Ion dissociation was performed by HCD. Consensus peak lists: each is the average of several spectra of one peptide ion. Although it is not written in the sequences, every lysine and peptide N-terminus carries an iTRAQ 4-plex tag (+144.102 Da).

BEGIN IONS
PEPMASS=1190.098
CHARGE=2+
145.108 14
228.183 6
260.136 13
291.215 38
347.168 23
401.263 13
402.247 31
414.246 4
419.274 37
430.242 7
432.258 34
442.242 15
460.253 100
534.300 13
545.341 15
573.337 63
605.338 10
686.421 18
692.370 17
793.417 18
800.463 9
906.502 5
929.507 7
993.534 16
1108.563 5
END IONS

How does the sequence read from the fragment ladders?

The precursor at m/z 1190.098, charge 2+, has a neutral mass of 2378.181 Da.

The y ions, taken from the C-terminus, build up from water plus a proton (19.018):
y1 291.215: +272.197 = K(+144.10)
y2 419.274: +128.059 = Q
y3 534.300: +115.026 = D
y4 605.338: +71.038 = A
y5 692.370: +87.032 = S
y6 793.417: +101.047 = T
y7 906.502: +113.085 = L/I
y8 993.534: +87.032 = S
y9 1108.563: +115.029 = D
From the last y ion up to MH+: 1270.63 = a gap that this step does not resolve

b-ion ladder, read starting at the N-terminus, from a single proton (1.007):
b1 260.136: +259.129 = D with the terminal +144.10
b2 347.168: +87.032 = S
b3 460.253: +113.085 = L/I
b4 573.337: +113.084 = L/I
b5 686.421: +113.084 = L/I
b6 800.463: +114.042 = N
b7 929.507: +129.044 = E

From b 929.507, y 1108.563 and the neutral mass: 342.13 = a gap that this step does not resolve

Partial sequence: DSLLLNE(342.13 Da)DSLTSADQK. Read L as L or I.

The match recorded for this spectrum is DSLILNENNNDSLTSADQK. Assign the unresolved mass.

- NNN: calculated 342.129, observed 342.13
Total: 2378.180 Da calculated, 2378.181 Da from the precursor.

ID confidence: very high
Matched peaks:
* 460.25 = b3
* 573.34 = b4
* 291.22 = y1
* 419.27 = y2
* 432.26 = a3
* 402.25 = y2-NH3
* 347.17 = b2
* 686.42 = b5
* 793.42 = y6
* 692.37 = y5
* 993.53 = y8
* 442.24 = b3-H2O
* 545.34 = a4
* 145.11 = intact tag
* 401.26 = y2-H2O
* 534.30 = y3
* 260.14 = b1
* 605.34 = y4
* 800.46 = b6
* 929.51 = b7
* 1108.56 = y9
* 906.50 = y7